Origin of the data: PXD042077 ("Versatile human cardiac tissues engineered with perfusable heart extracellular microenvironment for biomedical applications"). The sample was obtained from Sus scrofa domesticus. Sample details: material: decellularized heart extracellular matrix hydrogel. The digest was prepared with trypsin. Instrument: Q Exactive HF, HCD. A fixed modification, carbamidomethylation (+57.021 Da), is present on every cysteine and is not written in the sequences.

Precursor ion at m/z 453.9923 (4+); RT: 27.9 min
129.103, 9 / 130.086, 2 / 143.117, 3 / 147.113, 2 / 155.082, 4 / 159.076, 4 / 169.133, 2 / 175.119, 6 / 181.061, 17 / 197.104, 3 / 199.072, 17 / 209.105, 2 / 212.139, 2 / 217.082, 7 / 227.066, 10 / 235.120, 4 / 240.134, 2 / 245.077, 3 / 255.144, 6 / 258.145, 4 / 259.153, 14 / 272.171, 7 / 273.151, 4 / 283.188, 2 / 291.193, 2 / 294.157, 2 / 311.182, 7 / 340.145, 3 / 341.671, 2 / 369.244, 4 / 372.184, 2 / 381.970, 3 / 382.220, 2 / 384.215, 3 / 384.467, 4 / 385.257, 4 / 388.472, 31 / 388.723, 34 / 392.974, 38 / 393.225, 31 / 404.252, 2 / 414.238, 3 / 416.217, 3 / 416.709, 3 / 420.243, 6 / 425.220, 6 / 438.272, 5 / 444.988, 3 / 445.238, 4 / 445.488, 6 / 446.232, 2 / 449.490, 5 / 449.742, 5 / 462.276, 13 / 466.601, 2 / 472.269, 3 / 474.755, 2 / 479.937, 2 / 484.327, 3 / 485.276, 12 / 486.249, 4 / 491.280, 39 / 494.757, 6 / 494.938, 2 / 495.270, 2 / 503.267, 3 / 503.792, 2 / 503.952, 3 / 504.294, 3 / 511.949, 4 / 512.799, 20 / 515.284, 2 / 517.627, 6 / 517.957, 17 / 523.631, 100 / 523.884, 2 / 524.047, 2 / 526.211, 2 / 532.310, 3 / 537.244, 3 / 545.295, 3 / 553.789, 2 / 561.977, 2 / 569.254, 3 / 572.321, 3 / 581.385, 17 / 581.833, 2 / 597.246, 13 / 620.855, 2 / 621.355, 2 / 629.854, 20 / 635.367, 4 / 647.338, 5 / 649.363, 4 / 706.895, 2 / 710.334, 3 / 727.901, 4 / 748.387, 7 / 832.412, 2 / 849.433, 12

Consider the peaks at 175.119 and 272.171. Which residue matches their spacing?
The spacing comes out at 97.052. That corresponds to proline (P), residue mass 97.053.

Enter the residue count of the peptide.
Residue count: 16.

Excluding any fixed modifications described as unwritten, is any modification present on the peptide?
Yes (deamidation on Q10).

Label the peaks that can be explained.
y14³⁺ (523.631) | y13³⁺ (491.280) | y14⁴⁺ (392.974) | y14⁴⁺ M+1 (393.225) | y9²⁺ (512.799) | y11²⁺ (629.854) | y8²⁺ (462.276) | b2-H2O (227.066) | internal PGR (311.182) | y2 (272.171) | a2 (217.082) | y1 (175.119) | y2-NH3 (255.144) | y11³⁺ (420.243) | parent-H2O⁴⁺ M+1 (449.742) | parent-H2O⁴⁺ (449.490) | y13-NH3²⁺ (727.901) | y3 (385.257) | internal PG (155.082) | internal PH (235.120) | y6²⁺ (369.244) | internal TG (159.076) | internal PGRPH (545.295) | y12³⁺ (472.269) | b2 (245.077) | y9-H2O²⁺ M+1 (504.294) | b5-H2O (537.244) | y10-H2O²⁺ (572.321) | y4 (484.327) | y9-H2O²⁺ (503.792) | y5²⁺ (291.193) | y11-H2O²⁺ M+1 (621.355) | y15³⁺ (561.977) | y11-H2O²⁺ (620.855)

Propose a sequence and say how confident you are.
1) EDPGRPHTGQ(+0.98)RPVLPR (secure)